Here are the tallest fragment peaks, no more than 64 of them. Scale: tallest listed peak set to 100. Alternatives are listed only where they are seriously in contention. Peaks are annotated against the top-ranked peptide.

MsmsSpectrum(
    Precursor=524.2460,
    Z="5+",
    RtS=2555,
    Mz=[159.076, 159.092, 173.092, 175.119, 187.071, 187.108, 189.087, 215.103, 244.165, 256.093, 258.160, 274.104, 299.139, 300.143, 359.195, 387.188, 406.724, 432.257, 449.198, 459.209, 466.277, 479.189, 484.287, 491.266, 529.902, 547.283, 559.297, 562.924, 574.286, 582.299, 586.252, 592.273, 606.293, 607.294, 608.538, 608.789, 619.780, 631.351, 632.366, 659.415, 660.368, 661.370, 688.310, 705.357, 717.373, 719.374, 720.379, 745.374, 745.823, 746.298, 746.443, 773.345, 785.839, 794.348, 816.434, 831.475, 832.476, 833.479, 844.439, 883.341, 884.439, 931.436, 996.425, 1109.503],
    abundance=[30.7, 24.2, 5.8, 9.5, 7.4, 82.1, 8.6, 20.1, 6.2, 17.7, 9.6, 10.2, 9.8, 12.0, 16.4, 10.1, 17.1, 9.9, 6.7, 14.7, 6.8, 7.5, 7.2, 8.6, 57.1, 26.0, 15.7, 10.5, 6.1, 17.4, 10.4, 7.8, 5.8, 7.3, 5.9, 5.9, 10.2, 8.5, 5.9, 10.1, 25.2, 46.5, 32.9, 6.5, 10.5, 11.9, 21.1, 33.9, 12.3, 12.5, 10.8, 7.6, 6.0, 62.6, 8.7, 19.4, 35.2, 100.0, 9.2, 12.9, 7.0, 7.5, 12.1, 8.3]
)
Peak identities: 175.119 y1 +R, 586.252 y4 +HNC[Carbamidomethyl], 883.341 y6 +HC[Carbamidomethyl], 996.425 y7 +L, 1109.503 y8 +I, 619.780 y9^2+ +E, 688.310 y10^2+ +H, 459.209 y10^3+, 745.823 y11^2+ +D, 794.348 y12^2+ +P, 529.902 y12^3+, 562.924 y13^3+ +V, 187.071 b2 +DA, 582.299 b6, 931.436 b8 +YW, 785.839 y12-NH3^2+, 159.076 a2, 479.189 int. PDHE, 592.273 int. PDHEI, 705.357 int. PDHEIL, 159.092 Imm-W
Best match: DAARPAYWVPDHEILHC[Carbamidomethyl]HNC[Carbamidomethyl]R
Match confidence: 0.99
Calculated mass: 2616.1863 Da; Mass error: +2.8 ppm; Cleavages seen: 12 of 20; Observed mass: 2616.194 Da; Residues whose order the peaks leave open: D1-A2, A3-A6, Y7-W8, H16-C17, H18-C20

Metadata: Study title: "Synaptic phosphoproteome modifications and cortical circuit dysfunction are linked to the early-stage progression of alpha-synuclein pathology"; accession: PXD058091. Sampled organism(s): Mus musculus. The sample: strain: C57; material: sensorimotor cortex homogenate; treatment: alpha-synuclein preformed fibrils; time: 3 months post-injection; extract: phosphopeptide enrichment (PolyMAC). Enzyme: trypsin. The fragmentation method was HCD, and the measurements were made on Orbitrap Fusion Lumos.